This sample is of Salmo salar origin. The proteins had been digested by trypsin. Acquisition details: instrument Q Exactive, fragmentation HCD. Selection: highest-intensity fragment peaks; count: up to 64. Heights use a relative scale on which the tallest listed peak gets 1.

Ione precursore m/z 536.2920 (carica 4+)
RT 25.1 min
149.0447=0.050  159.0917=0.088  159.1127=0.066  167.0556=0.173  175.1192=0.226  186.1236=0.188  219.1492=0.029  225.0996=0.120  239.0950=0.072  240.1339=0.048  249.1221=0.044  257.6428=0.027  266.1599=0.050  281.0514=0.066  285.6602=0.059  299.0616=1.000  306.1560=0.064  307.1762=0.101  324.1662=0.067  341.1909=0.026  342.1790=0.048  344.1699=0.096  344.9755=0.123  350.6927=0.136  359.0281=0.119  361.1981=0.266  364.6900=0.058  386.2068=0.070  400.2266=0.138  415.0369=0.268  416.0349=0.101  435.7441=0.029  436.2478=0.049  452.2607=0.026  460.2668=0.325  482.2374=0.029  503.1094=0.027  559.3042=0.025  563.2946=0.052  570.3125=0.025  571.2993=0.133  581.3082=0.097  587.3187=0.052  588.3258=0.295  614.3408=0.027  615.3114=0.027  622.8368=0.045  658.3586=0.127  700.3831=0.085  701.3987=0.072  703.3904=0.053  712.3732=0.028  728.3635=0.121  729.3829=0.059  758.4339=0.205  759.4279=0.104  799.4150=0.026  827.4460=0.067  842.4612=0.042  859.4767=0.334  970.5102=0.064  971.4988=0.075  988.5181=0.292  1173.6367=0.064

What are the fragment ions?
[(175.1192, "y1 +R"), (361.1981, "y2 +W"), (460.2668, "y3 +V"), (588.3258, "y4 +Q"), (758.4339, "y6 +GL"), (859.4767, "y7 +T"), (988.5181, "y8 +E"), (1173.6367, "y10 +GK"), (587.3187, "y10++"), (622.8368, "y11++ +A"), (658.3586, "y12++ +A"), (324.1662, "b3 +VSH"), (452.2607, "b4 +K"), (581.3082, "b5 +E"), (728.3635, "b6 +F"), (364.6900, "b6++"), (827.4460, "b7 +V"), (344.1699, "y2-NH3"), (570.3125, "y4-H2O"), (571.2993, "y4-NH3"), (842.4612, "y7-NH3"), (970.5102, "y8-H2O"), (971.4988, "y8-NH3"), (306.1560, "b3-H2O"), (563.2946, "b5-H2O"), (712.3732, "b14-H2O++"), (159.1127, "a2"), (186.1236, "GK internal"), (225.0996, "SH internal"), (266.1599, "HK internal"), (482.2374, "SHKE internal"), (159.0917, "W immonium")]

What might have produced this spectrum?
VSHKEFVAAGKETGLQVWR
Confidence in the match: 0.99

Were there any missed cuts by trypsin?
2 missed, following K4 and K11.